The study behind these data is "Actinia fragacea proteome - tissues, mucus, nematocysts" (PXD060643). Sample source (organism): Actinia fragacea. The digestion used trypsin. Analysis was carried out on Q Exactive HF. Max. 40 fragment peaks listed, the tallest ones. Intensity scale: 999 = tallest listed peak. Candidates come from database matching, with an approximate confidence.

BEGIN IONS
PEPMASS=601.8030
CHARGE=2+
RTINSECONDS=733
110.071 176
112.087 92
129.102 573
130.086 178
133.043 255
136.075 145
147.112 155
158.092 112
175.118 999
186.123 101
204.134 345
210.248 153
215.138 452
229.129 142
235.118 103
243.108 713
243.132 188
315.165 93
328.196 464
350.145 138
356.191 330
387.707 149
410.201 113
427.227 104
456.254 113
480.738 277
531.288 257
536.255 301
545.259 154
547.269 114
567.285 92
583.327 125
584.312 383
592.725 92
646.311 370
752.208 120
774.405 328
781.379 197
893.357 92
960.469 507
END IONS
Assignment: LEGEKDEINR (confidence 99%)
Elemental formula: C49H83N15O20; Precursor error: -2.0 ppm; Explained intensity: 44%; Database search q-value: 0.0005; Source protein: Major antigen-like (LOC116302485, A0A6P8ILG1); Position in protein: 904-913; Measured neutral mass: 1201.591 Da
Assignments:
m/z 175.118: y1
m/z 531.288: y4
m/z 646.311: y5
m/z 774.405: y6
m/z 387.707: y6++
m/z 960.469: y8
m/z 480.738: y8++
m/z 545.259: y9++
m/z 243.132: b2
m/z 158.092: y1-NH3
m/z 536.255: y9-H2O++
m/z 215.138: a2
m/z 315.165: internal GEK
m/z 112.087: imm(R-NH3)